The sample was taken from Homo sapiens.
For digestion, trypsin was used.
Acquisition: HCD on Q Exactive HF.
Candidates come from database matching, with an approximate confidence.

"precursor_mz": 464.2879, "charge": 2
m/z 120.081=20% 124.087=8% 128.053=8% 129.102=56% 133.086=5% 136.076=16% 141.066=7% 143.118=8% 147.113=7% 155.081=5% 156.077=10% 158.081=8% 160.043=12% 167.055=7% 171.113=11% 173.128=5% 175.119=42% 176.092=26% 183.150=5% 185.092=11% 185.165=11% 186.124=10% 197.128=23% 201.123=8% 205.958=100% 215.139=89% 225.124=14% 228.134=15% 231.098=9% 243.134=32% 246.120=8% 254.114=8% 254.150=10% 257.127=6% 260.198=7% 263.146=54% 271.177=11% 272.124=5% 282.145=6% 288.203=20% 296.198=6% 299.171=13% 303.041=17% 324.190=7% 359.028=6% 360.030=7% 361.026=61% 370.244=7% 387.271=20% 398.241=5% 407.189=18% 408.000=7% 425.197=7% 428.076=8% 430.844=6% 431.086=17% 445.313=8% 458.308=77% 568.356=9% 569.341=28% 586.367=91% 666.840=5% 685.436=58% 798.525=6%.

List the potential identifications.
#1 ELVQAVLR 99%

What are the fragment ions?
internal AV-CO at 143.118 | internal AV at 171.113 | y1 at 175.119 | a2 at 215.139 | b2-H2O at 225.124 | internal VQ at 228.134 | b2 at 243.134 | y2-NH3 at 271.177 | y2 at 288.203 | internal VQA at 299.171 | b3-H2O at 324.190 | y3-NH3 at 370.244 | y3 at 387.271 | internal VQAV at 398.241 | y4 at 458.308 | y5-NH3 at 569.341 | y5 at 586.367 | y6 at 685.436 | y7 at 798.525

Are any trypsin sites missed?
Zero.

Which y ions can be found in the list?
y1, y2, y3, y4, y5, y6 and y7.

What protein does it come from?
Left-right determination factor 1 (LEFTY1, O75610), residues 112 to 119 (other genes whose proteins hold it: 1).

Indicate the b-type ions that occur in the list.
b2.